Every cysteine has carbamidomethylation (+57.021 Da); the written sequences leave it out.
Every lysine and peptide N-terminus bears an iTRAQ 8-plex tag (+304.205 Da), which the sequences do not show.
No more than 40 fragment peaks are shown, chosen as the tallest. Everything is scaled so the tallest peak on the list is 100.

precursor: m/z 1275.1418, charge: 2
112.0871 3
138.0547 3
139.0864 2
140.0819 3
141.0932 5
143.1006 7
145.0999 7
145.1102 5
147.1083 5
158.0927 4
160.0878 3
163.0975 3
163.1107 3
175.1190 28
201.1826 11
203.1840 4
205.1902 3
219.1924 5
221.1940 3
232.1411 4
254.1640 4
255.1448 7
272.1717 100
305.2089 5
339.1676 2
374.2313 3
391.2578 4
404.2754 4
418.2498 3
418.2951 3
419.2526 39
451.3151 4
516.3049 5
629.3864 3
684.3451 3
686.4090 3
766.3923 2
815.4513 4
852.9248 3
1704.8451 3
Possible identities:
1. NPLGEGPVSNTVAFSTESADPR [very likely]
Modified residues: only the fixed ones
Molecular formula: C102[13C]7H173N30[15N]O39
Bond coverage: 7 of 21
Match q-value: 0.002
Protein: Target of Nesh-SH3 (ABI3BP, Q7Z7G0)
Taxon: Homo sapiens
Precursor neutral mass: 2548.269 Da
Order taken from the database: G6-D20
Annotated peaks: imm. R-NH3 (112.0871), y1-NH3 (158.0927), y1 (175.1190), y2-NH3 (255.1448), y2 (272.1717), whole tag (305.2089), a1 (391.2578), b1 (419.2526), b2 (516.3049), b3 (629.3864), b4 (686.4090), b5 (815.4513)

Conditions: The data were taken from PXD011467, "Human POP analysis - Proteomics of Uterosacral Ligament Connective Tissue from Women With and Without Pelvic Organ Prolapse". organism=Homo sapiens. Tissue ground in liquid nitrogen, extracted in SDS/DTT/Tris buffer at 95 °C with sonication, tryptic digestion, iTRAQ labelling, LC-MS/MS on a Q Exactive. The digesting enzyme was trypsin. Source instrument: Q Exactive.